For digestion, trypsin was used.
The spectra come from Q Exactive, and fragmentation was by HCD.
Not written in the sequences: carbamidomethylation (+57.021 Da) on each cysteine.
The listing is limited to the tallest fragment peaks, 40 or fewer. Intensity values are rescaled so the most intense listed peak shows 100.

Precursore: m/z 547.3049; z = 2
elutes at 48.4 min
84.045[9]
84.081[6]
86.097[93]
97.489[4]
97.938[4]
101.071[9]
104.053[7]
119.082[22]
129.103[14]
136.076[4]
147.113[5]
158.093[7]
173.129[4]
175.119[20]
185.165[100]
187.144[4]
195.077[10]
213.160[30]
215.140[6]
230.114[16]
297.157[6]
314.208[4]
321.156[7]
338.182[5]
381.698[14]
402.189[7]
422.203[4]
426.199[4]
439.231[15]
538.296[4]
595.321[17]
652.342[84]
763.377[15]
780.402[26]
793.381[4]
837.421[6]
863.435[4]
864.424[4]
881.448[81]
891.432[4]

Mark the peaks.
175.12 y1 +R, 338.18 y2 +Y, 439.23 y3 +T, 538.30 y4 +V, 595.32 y5 +G, 652.34 y6 +G, 780.40 y7 +Q, 881.45 y8 +T, 213.16 b2 +VI, 314.21 b3 +T, 158.09 y1-NH3, 321.16 y2-NH3, 422.20 y3-NH3, 763.38 y7-NH3, 381.70 y7-H2O(2+), 863.44 y8-H2O, 864.42 y8-NH3, 185.17 a2, 187.14 int(IT-CO), 215.14 int(IT), 230.11 int(TQ), 84.05 imm(Q-NH3), 86.10 imm(L/I), 101.07 imm(Q), 136.08 imm(Y)

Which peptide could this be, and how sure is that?
VITQGGVTYR
How sure: 99%

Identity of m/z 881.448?
That's y8 at m/z 881.448, in other words the last 8 residues (TQGGVTYR), charge 1+.